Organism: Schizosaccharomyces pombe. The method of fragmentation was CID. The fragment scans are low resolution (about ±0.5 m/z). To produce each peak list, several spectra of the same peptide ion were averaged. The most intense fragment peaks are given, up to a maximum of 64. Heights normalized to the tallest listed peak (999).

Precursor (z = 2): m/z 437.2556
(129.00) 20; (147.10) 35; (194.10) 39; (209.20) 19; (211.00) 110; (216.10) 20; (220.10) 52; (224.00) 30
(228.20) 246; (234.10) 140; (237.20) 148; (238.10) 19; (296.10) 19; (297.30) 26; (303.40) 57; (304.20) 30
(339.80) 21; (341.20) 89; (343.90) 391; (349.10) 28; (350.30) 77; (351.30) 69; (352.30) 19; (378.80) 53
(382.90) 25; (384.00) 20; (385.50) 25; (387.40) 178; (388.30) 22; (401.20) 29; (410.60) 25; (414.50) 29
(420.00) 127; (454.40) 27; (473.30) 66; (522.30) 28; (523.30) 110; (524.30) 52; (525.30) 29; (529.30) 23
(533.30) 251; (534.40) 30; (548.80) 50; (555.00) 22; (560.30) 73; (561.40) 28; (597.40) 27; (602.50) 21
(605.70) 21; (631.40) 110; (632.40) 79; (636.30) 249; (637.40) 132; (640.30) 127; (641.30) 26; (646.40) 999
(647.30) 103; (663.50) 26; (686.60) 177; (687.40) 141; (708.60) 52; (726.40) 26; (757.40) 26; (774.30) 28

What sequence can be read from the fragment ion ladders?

The 2+ precursor ion, m/z 437.2556, has neutral mass 872.497 Da.

y series, reading in from the C-terminus, initial value water plus a proton (19.018):
y1 147.10: +128.08 = K/Q
y2 234.10: +87.00 = S
y3 349.10: +115.00 = D
y5 533.30: +184.20 = possibly A + L/I, or P + S (order not shown)
y6 646.40: +113.10 = L/I
Mass difference, last y ion to MH+: 227.10 = possibly A + R, or K/Q + V, or L/I + N (order not shown)

Here is the b series, read from the N-terminus and starting from a proton (1.007):
b2 228.20: +227.19 = possibly A + R, or K/Q + V, or L/I + N (order not shown)
b3 341.20: +113.00 = L/I
b4 454.40: +113.20 = L/I
b ion 640.30: +185.90 = possibly W, or A + D, or E + G, or S + V (order not shown)
End of the b ladder to MH+ - H2O: 215.19 = possibly K/Q + S, or N + T (order not shown)

b 454.40 plus y 349.10 differs from the neutral mass plus two protons by 71.01 = A

Combined: [gap 227.19]LLADS(K/Q). These steps give only the mass of each gap. L = Leu or Ile.

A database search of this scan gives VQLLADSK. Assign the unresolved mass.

227.19 Da is VQ, whose residues add up to 227.127.
Calculated mass 872.497 Da; observed 872.497 Da.

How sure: 0.99
Fragment ions: 147.10 y1; 211.00 b2-NH3; 216.10 y2-H2O; 228.20 b2; 234.10 y2; 341.20 b3; 349.10 y3; 454.40 b4; 533.30 y5; 534.40 y5 isotope; 640.30 b6; 641.30 b6 isotope; 646.40 y6; 647.30 y6 isotope; 757.40 y7-NH3